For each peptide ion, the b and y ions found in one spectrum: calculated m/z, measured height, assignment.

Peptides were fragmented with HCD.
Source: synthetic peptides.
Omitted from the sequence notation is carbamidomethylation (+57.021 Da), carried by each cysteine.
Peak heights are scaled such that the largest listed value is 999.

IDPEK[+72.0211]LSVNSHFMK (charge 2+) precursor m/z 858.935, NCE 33
147.113[138] y(1), 229.118[99] b(2), 278.153[125] y(2), 326.171[17] b(3), 425.222[204] y(3), 428.227[74] b(7)++,
455.214[29] b(4), 562.281[138] y(4), 631.832[122] y(10)++, 649.313[172] y(5), 655.330[179] b(5), 696.353[49] y(11)++,
744.879[729] y(12)++, 763.356[265] y(6), 768.414[44] b(6), 802.393[40] y(13)++, 862.424[212] y(7), 949.456[999] y(8),
1062.540[763] y(9), 1262.656[419] y(10), 1391.699[145] y(11), 1488.752[162] y(12)

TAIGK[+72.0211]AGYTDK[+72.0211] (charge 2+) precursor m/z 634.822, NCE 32
173.092[504] b(2), 286.176[94] b(3), 334.161[119] y(2), 343.198[31] b(4), 435.209[168] y(3), 492.238[37] y(8)++,
543.314[58] b(5), 548.780[89] y(9)++, 584.298[40] y(10)++, 598.272[61] y(4), 614.351[33] b(6), 655.293[271] y(5),
726.330[384] y(6), 834.436[16] b(8), 935.483[5] b(9), 983.468[999] y(8), 1096.552[306] y(9)

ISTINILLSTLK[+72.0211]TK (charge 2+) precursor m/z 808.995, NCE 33
147.113[819] y(1), 201.123[532] b(2), 248.160[346] y(2), 302.171[307] b(3), 448.277[609] y(3), 749.440[501] y(6),
862.524[696] y(7), 975.608[999] y(8), 1088.693[332] y(9), 1202.735[777] y(10)

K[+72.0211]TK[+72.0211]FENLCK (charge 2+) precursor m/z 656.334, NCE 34
147.113[810] y(1), 302.171[999] b(2), 325.181[49] b(4)++, 389.703[34] b(5)++, 446.724[28] b(6)++, 502.287[906] b(3),
505.752[227] y(7)++, 649.356[246] b(4), 778.398[169] b(5), 892.441[300] b(6), 1005.525[187] b(7)

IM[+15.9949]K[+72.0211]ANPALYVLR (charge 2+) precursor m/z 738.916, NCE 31
175.119[999] y(1), 261.127[280] b(2), 288.203[175] y(2), 387.271[127] y(3), 416.258[35] y(7)++, 461.243[452] b(3),
464.252[39] b(8)++, 532.280[89] b(4), 550.335[125] y(4), 646.323[81] b(5), 663.419[116] y(5), 682.374[70] y(11)++,
734.456[60] y(6), 814.413[11] b(7), 831.509[901] y(7), 927.497[50] b(8), 945.552[582] y(8), 1016.589[249] y(9),
1216.705[495] y(10), 1363.740[55] y(11)

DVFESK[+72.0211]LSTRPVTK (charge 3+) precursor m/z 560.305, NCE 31
147.113[514] y(1), 215.103[436] b(2), 248.160[179] y(2), 347.229[74] y(3), 362.171[24] b(3), 394.735[46] y(7)++,
444.282[246] y(4), 451.277[159] y(8)++, 551.335[466] y(9)++, 594.851[999] y(10)++, 600.383[11] y(5), 659.372[805] y(11)++,
701.430[95] y(6), 732.906[802] y(12)++, 788.462[452] y(7), 901.547[300] y(8), 1188.695[129] y(10), 1317.737[22] y(11)

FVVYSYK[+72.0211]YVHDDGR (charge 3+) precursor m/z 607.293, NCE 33
175.119[93] y(1), 232.140[547] y(2), 247.144[805] b(2), 300.130[53] y(5)++, 346.213[84] b(3), 347.167[258] y(3),
349.664[17] y(6)++, 431.196[95] y(7)++, 462.194[250] y(4), 480.247[13] b(7)++, 531.254[250] y(8)++, 599.253[719] y(5),
612.786[232] y(9)++, 656.302[488] y(10)++, 698.322[530] y(6), 737.833[395] y(11)++, 787.368[171] y(12)++, 836.902[15] y(13)++,
861.385[999] y(7), 1061.501[474] y(8), 1224.564[225] y(9), 1311.596[402] y(10), 1474.660[49] y(11)